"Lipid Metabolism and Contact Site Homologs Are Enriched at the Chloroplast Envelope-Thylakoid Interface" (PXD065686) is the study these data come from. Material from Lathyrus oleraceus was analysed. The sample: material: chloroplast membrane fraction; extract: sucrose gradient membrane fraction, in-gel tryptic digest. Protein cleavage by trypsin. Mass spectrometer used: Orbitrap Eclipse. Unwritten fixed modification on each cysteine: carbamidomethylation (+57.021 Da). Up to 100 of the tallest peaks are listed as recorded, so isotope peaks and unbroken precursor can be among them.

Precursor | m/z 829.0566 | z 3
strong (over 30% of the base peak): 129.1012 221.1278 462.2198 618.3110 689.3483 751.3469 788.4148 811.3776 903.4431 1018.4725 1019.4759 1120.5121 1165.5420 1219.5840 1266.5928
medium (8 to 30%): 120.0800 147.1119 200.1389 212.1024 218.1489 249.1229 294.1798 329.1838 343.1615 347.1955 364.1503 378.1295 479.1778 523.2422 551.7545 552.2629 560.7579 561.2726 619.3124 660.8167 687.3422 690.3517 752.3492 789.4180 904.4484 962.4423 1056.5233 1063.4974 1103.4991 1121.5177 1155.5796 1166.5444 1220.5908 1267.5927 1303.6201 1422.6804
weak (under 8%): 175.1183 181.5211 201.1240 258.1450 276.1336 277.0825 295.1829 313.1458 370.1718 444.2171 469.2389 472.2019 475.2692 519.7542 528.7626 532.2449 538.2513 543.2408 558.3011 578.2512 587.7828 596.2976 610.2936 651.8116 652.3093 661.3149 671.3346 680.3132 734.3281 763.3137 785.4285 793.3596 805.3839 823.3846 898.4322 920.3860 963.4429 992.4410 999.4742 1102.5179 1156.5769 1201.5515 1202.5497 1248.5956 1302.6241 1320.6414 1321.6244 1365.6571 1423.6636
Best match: AKFQM(ox)EPNTGVTFDDVAGVDEAK
Certainty: confident
Modifications: oxidation on M5; Protein's organism: Pisum sativum; Observed mass: 2484.148 Da; Stretches of unproven order: F3-Q4, M5-E6, P7-N8, G18-V19
Fragment assignments:
  147.1119 y1
  218.1489 y2
  347.1955 y3
  462.2198 y4
  618.3110 y6
  689.3483 y7
  788.4148 y8
  903.4431 y9
  1018.4725 y10
  1165.5420 y11
  1266.5928 y12
  1365.6571 y13
  1422.6804 y14
  805.3839 y22^3
  200.1389 b2
  475.2692 b4
  751.3469 b6
  962.4423 b8
  1063.4974 b9
  532.2449 b9^2
  1120.5121 b10
  560.7579 b10^2
  1219.5840 b11
  610.2936 b11^2
  1320.6414 b12
  660.8167 b12^2
  129.1012 y1-18
  201.1240 y2-17
  329.1838 y3-18
  671.3346 y7-18
  558.3011 b5-64
  734.3281 b6-17
  523.2422 b9-18^2
  1103.4991 b10-17
  551.7545 b10-18^2
  1155.5796 b11-64
  1202.5497 b11-17
  1302.6241 b12-18
  651.8116 b12-18^2
  823.3846 parent-17^3
  212.1024 int. PN
  221.1278 int. TF-28
  249.1229 int. TF
  258.1450 int. TGV
  276.1336 int. FQ
  343.1615 int. DVAG
  364.1503 int. TFD
  370.1718 int. PNTG
  378.1295 int. FDD
  469.2389 int. PNTGV
  479.1778 int. TFDD
  120.0800 F immonium
  619.3124 y6 iso1
  652.3093 b12-18^2 iso1
  661.3149 b12^2 iso1
  690.3517 y7 iso1
  752.3492 b6 iso1
  789.4180 y8 iso1
  904.4484 y9 iso1
  963.4429 b8 iso1
  1019.4759 y10 iso1
  1121.5177 b10 iso1
  1156.5769 b11-64 iso1
  1166.5444 y11 iso1
  1220.5908 b11 iso1
  1267.5927 y12 iso1
  1303.6201 b12-18 iso1